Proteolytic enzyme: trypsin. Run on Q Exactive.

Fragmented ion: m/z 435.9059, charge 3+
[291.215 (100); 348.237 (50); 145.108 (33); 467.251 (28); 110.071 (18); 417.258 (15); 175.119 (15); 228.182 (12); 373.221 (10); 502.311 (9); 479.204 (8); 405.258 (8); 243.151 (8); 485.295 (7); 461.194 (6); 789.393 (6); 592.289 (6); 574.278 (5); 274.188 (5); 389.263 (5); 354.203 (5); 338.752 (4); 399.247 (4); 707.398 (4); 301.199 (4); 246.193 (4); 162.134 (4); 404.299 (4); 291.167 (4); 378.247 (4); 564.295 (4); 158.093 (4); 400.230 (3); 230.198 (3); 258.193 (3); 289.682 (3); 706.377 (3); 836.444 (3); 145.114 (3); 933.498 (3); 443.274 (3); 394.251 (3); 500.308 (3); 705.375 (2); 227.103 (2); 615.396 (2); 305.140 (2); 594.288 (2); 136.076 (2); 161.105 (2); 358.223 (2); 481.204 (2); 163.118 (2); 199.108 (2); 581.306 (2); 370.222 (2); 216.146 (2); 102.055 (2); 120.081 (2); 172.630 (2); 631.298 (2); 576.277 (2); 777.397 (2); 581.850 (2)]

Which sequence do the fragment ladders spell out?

Since the precursor at m/z 435.9059 has charge 3+, its neutral mass is 1304.696 Da.

y-ion ladder, read starting at the C-terminus, from H2O plus a proton (19.018):
y1 175.119: +156.101 = R
y 707.398: +532.279 = a gap, not read here
y 836.444: +129.046 = E
y 933.498: +97.054 = P
Gap from the last y ion to MH+: 372.21 = maybe D + L/I, or E + V, or M + P, or N + N, after taking off the terminal +144.10; order not shown

Take a proton (1.007) as the start and read the b series from the N-terminus:
b1 258.193: +257.186 = L/I with the terminal +144.10
b2 373.221: +115.028 = D

Result: [+144.1021]-LDPE[532.279 Da]R, incomplete where a mass is shown. Read L as L or I.

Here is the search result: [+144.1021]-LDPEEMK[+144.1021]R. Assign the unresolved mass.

The gap of 532.279 is EMK[+144.1021], calculated 532.280.
Peptide mass: 1304.700 Da (calculated).

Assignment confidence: very strong, 99%
Peaks accounted for: {"175.119": "y1", "289.682": "y3^2", "707.398": "y4", "354.203": "y4^2", "836.444": "y5", "933.498": "y6", "467.251": "y6^2", "258.193": "b1", "373.221": "b2", "158.093": "y1-NH3", "581.306": "b4-H2O", "230.198": "a1", "102.055": "imm E", "145.108": "intact tag"}